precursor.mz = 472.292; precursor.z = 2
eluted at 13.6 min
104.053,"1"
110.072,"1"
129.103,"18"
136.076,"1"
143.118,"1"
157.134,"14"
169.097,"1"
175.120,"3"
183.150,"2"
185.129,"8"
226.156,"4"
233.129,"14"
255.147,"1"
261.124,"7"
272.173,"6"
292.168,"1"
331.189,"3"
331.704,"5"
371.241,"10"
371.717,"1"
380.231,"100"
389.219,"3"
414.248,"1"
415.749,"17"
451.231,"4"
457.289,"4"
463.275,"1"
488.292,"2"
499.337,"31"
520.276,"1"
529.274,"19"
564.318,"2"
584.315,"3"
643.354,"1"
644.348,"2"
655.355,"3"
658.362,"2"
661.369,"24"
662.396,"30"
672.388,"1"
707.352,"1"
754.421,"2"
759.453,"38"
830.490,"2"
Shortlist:
1. LAPYKVPR - 99%
Modified residues: none
Elemental formula: C45H74N12O10
Bonds covered: 7 of 7
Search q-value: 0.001
Annotated peaks:
ion	m/z
immonium Y	136.076
a2	157.134
internal-AP	169.097
y1	175.120
b2	185.129
internal-PY-CO	233.129
y2-NH3	255.147
internal-PY	261.124
y2	272.173
internal-YK	292.168
y5(2+)	331.704
y3	371.241
y6-NH3(2+)	371.717
y6(2+)	380.231
internal-PYK	389.219
y7(2+)	415.749
internal-PYKV	488.292
y4	499.337
y5	662.396
y6	759.453
y7	830.490
Another precursor seems to contribute: VASRDPKPIFER (3+, m/z 472.27): b4 414.248, y3 451.231, b5 529.274, y4 564.318, y5 661.369, b7 754.421

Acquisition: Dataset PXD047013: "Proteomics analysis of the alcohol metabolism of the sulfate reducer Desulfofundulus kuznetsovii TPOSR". The biological source of the sample is Desulfofundulus sp. TPOSR. Experimental condition: strain: TPOSR (DSM 110707); genome: GCF_011393055.1; material: cells; treatment: lactate (20 mM) as electron donor; time: mid-exponential phase. The protease here was trypsin. Instrument: Orbitrap Exploris 480; fragmentation: HCD.